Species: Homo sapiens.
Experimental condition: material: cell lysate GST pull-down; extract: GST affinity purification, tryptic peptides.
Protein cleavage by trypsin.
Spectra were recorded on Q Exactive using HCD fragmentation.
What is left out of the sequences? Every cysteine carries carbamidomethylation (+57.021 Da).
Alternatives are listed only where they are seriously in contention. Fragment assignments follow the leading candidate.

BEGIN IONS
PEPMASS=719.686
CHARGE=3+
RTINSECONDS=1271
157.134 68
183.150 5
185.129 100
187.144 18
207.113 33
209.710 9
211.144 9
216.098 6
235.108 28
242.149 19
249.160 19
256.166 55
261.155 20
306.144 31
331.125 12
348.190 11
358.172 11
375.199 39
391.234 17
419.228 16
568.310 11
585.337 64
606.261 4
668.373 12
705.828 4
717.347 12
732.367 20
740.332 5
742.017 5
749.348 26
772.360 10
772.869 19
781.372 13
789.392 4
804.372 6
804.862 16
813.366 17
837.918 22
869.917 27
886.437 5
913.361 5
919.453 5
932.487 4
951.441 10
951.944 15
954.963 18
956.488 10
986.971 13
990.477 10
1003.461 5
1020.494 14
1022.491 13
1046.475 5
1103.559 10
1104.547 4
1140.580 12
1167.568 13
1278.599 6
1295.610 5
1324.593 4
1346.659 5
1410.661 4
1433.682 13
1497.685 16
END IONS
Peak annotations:
157.134	a2+
183.150	internal PI-CO
185.129	b2+
207.113	internal AY-CO
211.144	internal PI
216.098	internal QS
235.108	internal AY
242.149	internal LQ
256.166	b3+
261.155	y2+
306.144	internal AAY
331.125	internal QSD
348.190	internal AYL
358.172	y3-NH3+
375.199	y3+
391.234	a4+
419.228	b4+
568.310	y5-NH3+
585.337	y5+
668.373	y6-CH4SO+
705.828	y11++
717.347	y12-CH4SO++
732.367	y6+
740.332	y12-H2O++
749.348	y12++
781.372	y13-CH4SO++
804.372	y13-H2O++
804.862	y13-NH3++
813.366	y13++
837.918	y14-CH4SO++
869.917	y14++
919.453	y15-CH4SO++
951.441	y15++
951.944	y15++ 13C
954.963	y16-CH4SO++
986.971	y16++
990.477	b9+
1003.461	y8-NH3+
1020.494	y8+
1022.491	y17++
1167.568	y9+
1278.599	y10-NH3+
1295.610	y10+
1346.659	y11-CH4SO+
1410.661	y11+
1433.682	y12-CH4SO+
1497.685	y12+
Match: IAAYLQSDQFCKM[Oxidation]PINNK
Estimated confidence: firm, 99%
Runners-up: none
Calculated monoisotopic mass: 2156.0394 Da; Share of listed intensity explained: 86%; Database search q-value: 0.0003; Protein match: Glutathione S-transferase Mu 3 (GSTM3, P21266); Protein positions: 198-215; Organism: Homo sapiens; Residues whose order the peaks leave open: C11-K12, P14-I15, N17-K18